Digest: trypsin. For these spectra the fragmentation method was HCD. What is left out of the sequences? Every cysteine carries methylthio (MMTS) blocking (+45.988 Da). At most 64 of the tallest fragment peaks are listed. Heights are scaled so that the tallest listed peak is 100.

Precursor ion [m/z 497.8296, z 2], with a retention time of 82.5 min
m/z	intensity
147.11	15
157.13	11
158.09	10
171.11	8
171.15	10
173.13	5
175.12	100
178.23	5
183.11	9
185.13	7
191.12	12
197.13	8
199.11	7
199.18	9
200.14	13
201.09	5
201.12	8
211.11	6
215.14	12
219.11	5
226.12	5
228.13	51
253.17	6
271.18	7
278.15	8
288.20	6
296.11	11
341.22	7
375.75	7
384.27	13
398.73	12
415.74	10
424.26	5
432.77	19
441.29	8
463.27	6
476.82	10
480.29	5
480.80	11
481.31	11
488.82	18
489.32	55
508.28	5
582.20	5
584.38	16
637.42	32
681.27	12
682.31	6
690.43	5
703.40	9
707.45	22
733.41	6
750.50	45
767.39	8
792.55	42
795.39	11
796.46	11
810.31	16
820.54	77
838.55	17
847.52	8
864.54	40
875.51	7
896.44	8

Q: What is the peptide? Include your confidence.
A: LNIRPLLR (confidence 90%)

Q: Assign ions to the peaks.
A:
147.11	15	n/a
157.13	11	n/a
158.09	10	y_1-NH3
171.11	8	n/a
171.15	10	n/a
173.13	5	n/a
175.12	100	y_1
178.23	5	n/a
183.11	9	n/a
185.13	7	n/a
191.12	12	n/a
197.13	8	n/a
199.11	7	n/a
199.18	9	n/a
200.14	13	a_2
201.09	5	n/a
201.12	8	n/a
211.11	6	b_2-NH3
215.14	12	n/a
219.11	5	n/a
226.12	5	n/a
228.13	51	b_2
253.17	6	n/a
271.18	7	y_2-NH3
278.15	8	n/a
288.20	6	y_2
296.11	11	n/a
341.22	7	b_3
375.75	7	y_6-NH3 2+
384.27	13	y_6 2+
398.73	12	n/a
415.74	10	n/a
424.26	5	n/a
432.77	19	y_7-NH3 2+
441.29	8	y_7 2+
463.27	6	n/a
476.82	10	n/a
480.29	5	b_4-NH3
480.80	11	n/a
481.31	11	y_4-NH3
488.82	18	p-H2O 2+
489.32	55	p-NH3 2+
508.28	5	n/a
582.20	5	n/a
584.38	16	n/a
637.42	32	y_5-NH3
681.27	12	n/a
682.31	6	n/a
690.43	5	b_6-NH3
703.40	9	n/a
707.45	22	b_6
733.41	6	n/a
750.50	45	y_6-NH3
767.39	8	n/a
792.55	42	a_7
795.39	11	n/a
796.46	11	n/a
810.31	16	n/a
820.54	77	b_7
838.55	17	n/a
847.52	8	n/a
864.54	40	y_7-NH3
875.51	7	n/a
896.44	8	n/a

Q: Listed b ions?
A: b2, b3, b6 and b7.

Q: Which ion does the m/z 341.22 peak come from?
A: The identity of the m/z 341.22 peak is b_3: the first 3 residues (LNI), charge 1+.